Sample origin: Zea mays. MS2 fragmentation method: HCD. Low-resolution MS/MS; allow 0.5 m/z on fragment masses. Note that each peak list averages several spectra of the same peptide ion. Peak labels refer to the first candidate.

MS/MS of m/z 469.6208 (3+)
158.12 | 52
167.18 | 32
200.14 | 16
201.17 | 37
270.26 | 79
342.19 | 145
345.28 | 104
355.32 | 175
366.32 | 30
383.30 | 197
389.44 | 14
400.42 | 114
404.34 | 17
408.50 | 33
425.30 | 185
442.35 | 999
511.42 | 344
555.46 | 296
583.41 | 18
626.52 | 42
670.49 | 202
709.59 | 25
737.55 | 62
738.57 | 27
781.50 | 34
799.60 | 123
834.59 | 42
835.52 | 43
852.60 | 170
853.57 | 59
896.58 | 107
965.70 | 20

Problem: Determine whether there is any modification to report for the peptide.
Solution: No, none to report.

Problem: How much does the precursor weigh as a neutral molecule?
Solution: Mass (neutral) 1405.841 Da, computed as (m/z − 1.00728) × 3.

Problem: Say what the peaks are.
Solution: 345.28 y3+ +GLR, 442.35 y4+ +P, 555.46 y5+ +I, 670.49 y6+ +D, 799.60 y7+ +E, 400.42 y7++, 896.58 y8+ +P, 342.19 y9+++ +K, 383.30 b3+ +RLI, 511.42 b4+ +K, 737.55 b6+ +PE, 852.60 b7+ +D, 965.70 b8+ +I, 158.12 y1-NH3+, 425.30 y4-NH3+, 781.50 y7-H2O+, 366.32 b3-NH3+, 834.59 b7-H2O+, 835.52 b7-NH3+, 355.32 a3+, 738.57 b6+ isotope, 853.57 b7+ isotope

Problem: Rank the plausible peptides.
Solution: RLIKPEDIPGLR, high, 99%